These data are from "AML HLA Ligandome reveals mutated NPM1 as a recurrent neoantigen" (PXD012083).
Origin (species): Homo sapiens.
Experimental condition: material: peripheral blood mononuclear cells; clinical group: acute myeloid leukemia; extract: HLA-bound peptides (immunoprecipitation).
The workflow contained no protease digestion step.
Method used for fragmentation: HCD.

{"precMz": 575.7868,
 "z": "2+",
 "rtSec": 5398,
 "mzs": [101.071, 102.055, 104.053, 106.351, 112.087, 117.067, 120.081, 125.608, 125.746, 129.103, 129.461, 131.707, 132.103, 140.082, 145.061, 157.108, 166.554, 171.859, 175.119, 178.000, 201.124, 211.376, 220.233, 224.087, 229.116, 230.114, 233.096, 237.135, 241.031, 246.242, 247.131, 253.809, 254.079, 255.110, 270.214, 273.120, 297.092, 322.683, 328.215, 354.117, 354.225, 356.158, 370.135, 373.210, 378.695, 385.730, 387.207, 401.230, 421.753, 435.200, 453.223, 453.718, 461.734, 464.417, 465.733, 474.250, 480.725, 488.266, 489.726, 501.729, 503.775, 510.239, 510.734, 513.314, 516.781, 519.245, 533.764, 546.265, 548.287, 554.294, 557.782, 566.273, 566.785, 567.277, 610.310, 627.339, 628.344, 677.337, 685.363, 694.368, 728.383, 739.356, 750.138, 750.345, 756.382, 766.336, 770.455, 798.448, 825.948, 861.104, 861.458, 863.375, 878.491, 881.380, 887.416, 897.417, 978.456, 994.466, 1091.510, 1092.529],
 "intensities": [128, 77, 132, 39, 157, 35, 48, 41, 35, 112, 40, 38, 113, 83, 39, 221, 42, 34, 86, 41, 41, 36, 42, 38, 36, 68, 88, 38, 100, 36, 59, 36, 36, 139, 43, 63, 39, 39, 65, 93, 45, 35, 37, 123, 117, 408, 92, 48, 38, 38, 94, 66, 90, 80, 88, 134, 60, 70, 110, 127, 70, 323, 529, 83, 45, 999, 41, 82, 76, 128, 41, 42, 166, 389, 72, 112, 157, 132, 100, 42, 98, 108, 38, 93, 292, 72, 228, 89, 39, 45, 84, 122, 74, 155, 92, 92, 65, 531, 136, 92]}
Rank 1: RPFSREMDL (confidence 99%)
Molecular formula: C49H79N15O15S
Theoretical neutral mass: 1149.5601 Da
Share of listed intensity explained: 30%
Backbone bonds with an ion: 8 of 8
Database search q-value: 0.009
Protein's organism: Homo sapiens
Precursor neutral mass: 1149.559 Da
Residues whose order the peaks leave open: none
Peaks accounted for:
102.055	E immonium
104.053	M immonium
112.087	R-NH3 immonium
120.081	F immonium
132.103	y1
229.116	y2-H2O
237.135	b2-NH3
247.131	y2
322.683	b5++
378.695	b6-NH3++
387.207	b6++
401.230	b3
488.266	b4
501.729	b8-NH3++
510.239	b8++
566.785	prec-H2O++
567.277	prec-NH3++
627.339	b5-NH3
750.345	y6
756.382	b6-NH3
887.416	b7-NH3
897.417	y7
994.466	y8